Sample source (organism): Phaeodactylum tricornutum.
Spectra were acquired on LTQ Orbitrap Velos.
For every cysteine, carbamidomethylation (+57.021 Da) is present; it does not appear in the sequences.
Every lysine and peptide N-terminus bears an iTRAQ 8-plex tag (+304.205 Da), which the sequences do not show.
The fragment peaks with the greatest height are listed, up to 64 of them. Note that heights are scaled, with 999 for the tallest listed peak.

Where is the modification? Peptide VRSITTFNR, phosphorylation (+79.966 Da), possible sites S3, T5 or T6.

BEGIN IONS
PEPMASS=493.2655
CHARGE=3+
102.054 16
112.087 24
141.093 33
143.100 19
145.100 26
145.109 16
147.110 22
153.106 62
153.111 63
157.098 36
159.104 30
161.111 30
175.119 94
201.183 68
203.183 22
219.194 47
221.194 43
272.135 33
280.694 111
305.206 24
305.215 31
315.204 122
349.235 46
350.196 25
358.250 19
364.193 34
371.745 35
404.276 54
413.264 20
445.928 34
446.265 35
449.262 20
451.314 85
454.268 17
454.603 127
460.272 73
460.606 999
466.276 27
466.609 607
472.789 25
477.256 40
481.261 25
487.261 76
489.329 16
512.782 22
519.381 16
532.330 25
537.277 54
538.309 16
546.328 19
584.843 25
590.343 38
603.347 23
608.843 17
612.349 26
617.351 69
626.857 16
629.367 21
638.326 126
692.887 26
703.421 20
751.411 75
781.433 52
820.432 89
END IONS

It is on S3, making the peptide VRS(ph)ITTFNR. S3, not T5, is consistent with b3++ at 364.193, y5+ at 638.326 and y6+ at 751.411. Looking at y4+ at 537.277, y5+ at 638.326 and y6+ at 751.411, the match is with S3, not with T6.

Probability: 0.99
Assignments:
112.087,imm R-NH3
175.119,y1+
272.135,y2-NH3+
280.694,b2++
305.215,cleaved tag
315.204,b3-H3PO4++
364.193,b3++
371.745,b4-H3PO4++
404.276,b1+
460.606,precursor-H3PO4+++
487.261,precursor-H2O+++
512.782,b6-H2O++
537.277,y4+
546.328,b7-H3PO4++
603.347,b8-H3PO4++
638.326,y5+
751.411,y6+
820.432,y7-H3PO4+